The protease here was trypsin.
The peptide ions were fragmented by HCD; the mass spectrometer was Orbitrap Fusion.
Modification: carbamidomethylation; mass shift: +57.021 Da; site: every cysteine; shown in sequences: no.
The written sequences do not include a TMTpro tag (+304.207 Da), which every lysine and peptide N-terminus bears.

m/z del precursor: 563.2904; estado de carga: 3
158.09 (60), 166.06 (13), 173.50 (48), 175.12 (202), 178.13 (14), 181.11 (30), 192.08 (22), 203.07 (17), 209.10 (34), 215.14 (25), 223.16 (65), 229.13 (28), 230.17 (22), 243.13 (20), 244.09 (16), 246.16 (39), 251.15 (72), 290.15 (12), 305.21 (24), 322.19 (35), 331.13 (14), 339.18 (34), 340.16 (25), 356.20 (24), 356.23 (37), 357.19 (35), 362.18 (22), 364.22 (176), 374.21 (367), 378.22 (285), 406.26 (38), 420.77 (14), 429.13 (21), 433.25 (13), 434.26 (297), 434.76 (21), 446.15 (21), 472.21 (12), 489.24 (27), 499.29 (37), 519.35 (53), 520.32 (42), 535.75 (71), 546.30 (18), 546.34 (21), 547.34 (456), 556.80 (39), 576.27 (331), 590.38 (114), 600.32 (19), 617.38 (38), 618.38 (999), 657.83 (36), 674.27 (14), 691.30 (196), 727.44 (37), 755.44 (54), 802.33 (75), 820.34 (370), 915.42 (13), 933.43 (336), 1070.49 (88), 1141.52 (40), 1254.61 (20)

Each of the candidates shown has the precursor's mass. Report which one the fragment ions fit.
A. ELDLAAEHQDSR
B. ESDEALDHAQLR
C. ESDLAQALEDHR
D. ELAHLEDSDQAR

The answer is D. Looking at matched b and y ions, we get 5 for A, 3 for B, 3 for C and 22 for D.

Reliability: almost certain, 99%
Fragment annotation:
| m/z | ion |
|---|---|
| 158.09 | y1-NH3 |
| 175.12 | y1 |
| 181.11 | internal AH-CO |
| 203.07 | internal DS |
| 209.10 | internal AH |
| 215.14 | internal LE-CO |
| 223.16 | internal HL-CO |
| 229.13 | y2-NH3 |
| 243.13 | internal LE |
| 244.09 | internal DQ |
| 246.16 | y2 |
| 251.15 | internal HL |
| 305.21 | whole tag |
| 322.19 | internal LAH |
| 331.13 | internal SDQ |
| 356.20 | y3-H2O |
| 357.19 | y3-NH3 |
| 374.21 | y3 |
| 378.22 | b4++ |
| 406.26 | a1 |
| 434.26 | b1 |
| 434.76 | b5++ |
| 446.15 | internal DSDQ |
| 472.21 | y4-NH3 |
| 489.24 | y4 |
| 499.29 | b6++ |
| 519.35 | a2 |
| 535.75 | y9++ |
| 547.34 | b2 |
| 556.80 | b7++ |
| 576.27 | y5 |
| 590.38 | a3 |
| 600.32 | b8++ |
| 618.38 | b3 |
| 657.83 | b9++ |
| 674.27 | y6-NH3 |
| 691.30 | y6 |
| 727.44 | a4 |
| 755.44 | b4 |
| 802.33 | y7-H2O |
| 820.34 | y7 |
| 915.42 | y8-H2O |
| 933.43 | y8 |
| 1070.49 | y9 |
| 1141.52 | y10 |
| 1254.61 | y11 |